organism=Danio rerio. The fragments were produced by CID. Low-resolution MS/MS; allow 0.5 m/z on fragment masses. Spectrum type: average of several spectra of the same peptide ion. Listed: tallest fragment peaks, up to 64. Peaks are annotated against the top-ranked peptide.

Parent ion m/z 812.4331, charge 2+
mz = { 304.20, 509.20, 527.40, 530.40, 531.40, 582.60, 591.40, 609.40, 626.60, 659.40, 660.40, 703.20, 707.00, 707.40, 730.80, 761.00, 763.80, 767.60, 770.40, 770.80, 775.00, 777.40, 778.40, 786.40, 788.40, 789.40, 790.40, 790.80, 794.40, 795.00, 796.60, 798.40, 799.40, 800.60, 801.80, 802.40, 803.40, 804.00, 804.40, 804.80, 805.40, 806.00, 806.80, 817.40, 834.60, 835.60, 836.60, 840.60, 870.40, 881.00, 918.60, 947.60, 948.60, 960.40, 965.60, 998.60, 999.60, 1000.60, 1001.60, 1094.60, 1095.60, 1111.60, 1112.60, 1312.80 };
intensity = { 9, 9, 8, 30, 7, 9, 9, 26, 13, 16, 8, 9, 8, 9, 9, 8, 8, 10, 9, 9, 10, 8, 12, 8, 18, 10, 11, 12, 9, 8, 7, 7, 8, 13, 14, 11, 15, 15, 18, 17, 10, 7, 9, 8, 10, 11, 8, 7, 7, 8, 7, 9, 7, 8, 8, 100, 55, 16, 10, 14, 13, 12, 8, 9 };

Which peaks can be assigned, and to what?
304.20: y2+ +ER; 530.40: y4+ +PE; 659.40: y5+ +E; 788.40: y6+ +E; 998.60: y8+ +PI; 1111.60: y9+ +L; 1312.80: y11+ +SN; 626.60: b6+; 965.60: b9+ +PIE; 1094.60: b10+ +E; 770.40: y6-H2O+; 609.40: b6-NH3+; 947.60: b9-H2O+; 803.40: prec-H2O++; 531.40: y4+ M+1; 660.40: y5+ M+1; 789.40: y6+ M+1; 999.60: y8+ M+1; 1112.60: y9+ M+1

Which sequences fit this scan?
VLVSNLPIEEPEER
Est. probability: 0.99

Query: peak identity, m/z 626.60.
m/z 626.60 = b6+; the first 6 residues (VLVSNL), charge 1+.

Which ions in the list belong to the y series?
y2, y4, y5, y6, y8, y9 and y11.

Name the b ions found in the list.
b6, b9 and b10.